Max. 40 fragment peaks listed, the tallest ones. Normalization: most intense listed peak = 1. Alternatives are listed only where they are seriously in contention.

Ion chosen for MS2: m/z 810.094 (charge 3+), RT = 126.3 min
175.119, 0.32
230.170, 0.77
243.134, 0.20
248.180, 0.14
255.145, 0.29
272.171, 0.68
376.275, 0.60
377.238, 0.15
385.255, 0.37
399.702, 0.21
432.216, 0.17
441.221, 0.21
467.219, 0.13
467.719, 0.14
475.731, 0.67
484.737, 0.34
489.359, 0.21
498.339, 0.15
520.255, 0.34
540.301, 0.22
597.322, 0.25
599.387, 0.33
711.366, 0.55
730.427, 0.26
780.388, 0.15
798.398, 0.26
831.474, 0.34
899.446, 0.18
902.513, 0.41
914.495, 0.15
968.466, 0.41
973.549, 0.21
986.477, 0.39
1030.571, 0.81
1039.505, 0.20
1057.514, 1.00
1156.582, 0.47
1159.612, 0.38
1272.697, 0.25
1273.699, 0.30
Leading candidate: (tmt)-FYGNSTSAVLEGAATMTLLPR - secure, 99%
Monoisotopic mass: 2427.2671 Da
Bond coverage: 20 of 20
Order not shown by the fragments: none
What each peak is:
175.119 → y1
272.171 → y2
385.255 → y3
498.339 → y4
599.387 → y5
730.427 → y6
831.474 → y7
902.513 → y8
973.549 → y9
1030.571 → y10
1159.612 → y11
1272.697 → y12
377.238 → b1
540.301 → b2
597.322 → b3
711.366 → b4
798.398 → b5
899.446 → b6
986.477 → b7
1057.514 → b8
1156.582 → b9
255.145 → y2-NH3
780.388 → b5-H2O
968.466 → b7-H2O
1039.505 → b8-H2O
243.134 → LE internal
230.170 → cleaved tag
1273.699 → y12 M+1

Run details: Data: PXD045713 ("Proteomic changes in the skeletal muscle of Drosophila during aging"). The sample derives from Drosophila melanogaster. The study asks how the skeletal muscle proteome of Drosophila changes with age, as part of work on the ubiquitin-conjugating enzyme UBE2D/eff in proteostasis. Thoraces from young (1-week) and old (8-week) male w1118 flies (5 biological replicates each) were TMT-labelled, pooled and fractionated, so every run holds all samples. Recorded for this sample: run type: fraction series; strain: w1118; material: thorax (skeletal muscle), male; mixed conditions: age 1 week and 8 weeks; fraction: 8. Protein digestion was performed with trypsin. Instrument: Orbitrap Fusion (fragmentation by HCD).